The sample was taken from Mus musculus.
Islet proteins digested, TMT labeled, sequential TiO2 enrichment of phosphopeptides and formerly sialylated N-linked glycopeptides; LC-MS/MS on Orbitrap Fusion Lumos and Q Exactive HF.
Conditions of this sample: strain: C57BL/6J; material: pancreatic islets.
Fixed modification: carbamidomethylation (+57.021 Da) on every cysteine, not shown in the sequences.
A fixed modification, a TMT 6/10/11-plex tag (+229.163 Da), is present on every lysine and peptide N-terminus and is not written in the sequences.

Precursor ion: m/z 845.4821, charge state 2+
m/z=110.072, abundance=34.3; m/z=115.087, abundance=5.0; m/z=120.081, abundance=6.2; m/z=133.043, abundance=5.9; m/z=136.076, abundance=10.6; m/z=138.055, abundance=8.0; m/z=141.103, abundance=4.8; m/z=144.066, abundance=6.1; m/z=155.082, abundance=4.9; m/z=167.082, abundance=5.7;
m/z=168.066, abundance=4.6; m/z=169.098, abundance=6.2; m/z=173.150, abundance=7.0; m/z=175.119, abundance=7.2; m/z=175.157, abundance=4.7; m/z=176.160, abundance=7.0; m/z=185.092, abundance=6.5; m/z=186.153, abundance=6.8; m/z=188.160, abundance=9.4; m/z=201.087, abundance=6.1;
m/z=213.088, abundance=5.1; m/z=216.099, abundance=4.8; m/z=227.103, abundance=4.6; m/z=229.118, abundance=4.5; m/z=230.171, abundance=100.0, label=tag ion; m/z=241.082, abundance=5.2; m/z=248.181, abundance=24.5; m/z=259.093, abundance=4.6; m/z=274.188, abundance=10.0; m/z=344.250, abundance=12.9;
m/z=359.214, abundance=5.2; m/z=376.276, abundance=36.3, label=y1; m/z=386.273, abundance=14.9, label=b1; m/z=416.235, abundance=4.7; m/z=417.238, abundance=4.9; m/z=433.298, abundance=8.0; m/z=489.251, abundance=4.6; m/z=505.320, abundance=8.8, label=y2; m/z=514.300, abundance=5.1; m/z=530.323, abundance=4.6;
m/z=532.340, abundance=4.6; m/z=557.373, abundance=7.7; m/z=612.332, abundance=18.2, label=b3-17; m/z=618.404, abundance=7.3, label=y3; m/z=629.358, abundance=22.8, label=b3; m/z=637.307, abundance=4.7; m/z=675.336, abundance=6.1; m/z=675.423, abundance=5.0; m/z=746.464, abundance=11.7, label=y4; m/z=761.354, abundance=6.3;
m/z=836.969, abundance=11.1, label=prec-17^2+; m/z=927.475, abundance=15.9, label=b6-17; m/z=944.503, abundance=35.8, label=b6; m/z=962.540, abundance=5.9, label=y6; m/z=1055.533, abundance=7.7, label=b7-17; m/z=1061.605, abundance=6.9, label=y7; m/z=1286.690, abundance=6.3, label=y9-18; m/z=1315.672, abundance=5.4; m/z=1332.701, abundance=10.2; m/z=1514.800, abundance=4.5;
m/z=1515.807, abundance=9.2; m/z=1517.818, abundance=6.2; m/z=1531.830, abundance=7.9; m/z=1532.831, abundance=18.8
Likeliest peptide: RQN[+0.9840]VTN[+0.9840]QLEK (strong); or RQ[+0.9840]NVTN[+0.9840]QLEK (very weak)
PTMs: deamidation on N3 and deamidation on N6
Calculated monoisotopic mass: 1688.9463 Da
Precursor mass error: +2.0 ppm
Observed mass: 1688.950 Da
Order not shown by the fragments: Q2-N3, T5-N6